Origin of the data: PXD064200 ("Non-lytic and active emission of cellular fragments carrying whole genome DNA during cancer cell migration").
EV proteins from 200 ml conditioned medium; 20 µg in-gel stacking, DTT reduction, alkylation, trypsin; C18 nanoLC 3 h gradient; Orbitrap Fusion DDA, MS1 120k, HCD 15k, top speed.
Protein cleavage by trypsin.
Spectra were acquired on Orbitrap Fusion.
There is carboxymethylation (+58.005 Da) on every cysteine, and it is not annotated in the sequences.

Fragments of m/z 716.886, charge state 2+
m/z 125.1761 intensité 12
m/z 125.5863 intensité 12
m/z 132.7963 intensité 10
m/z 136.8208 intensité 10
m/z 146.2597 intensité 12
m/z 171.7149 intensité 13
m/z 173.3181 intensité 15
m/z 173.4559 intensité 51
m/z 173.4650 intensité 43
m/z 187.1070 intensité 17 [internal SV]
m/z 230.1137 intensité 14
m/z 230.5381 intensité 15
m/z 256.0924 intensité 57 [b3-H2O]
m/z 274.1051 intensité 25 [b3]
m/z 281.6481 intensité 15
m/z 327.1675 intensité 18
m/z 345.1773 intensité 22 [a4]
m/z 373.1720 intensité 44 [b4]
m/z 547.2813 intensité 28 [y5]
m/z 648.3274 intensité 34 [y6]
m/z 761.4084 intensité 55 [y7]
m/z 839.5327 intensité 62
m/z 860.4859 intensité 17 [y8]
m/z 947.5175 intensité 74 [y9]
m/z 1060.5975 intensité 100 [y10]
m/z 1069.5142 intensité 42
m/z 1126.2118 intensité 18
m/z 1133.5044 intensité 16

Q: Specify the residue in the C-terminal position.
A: Arginine [R].

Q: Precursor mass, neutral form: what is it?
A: The neutral mass is 1431.757 Da, from (m/z − 1.00728) × 2.

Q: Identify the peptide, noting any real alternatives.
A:
  DTGVISVLTSGLDR (confidence 99%)

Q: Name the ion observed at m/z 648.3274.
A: m/z 648.3274 is labelled y6, which refers to the last 6 residues (TSGLDR), charge 1+.

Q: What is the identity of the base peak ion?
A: m/z 1060.5975 is assigned as y10, that is, the last 10 residues (ISVLTSGLDR), charge 1+.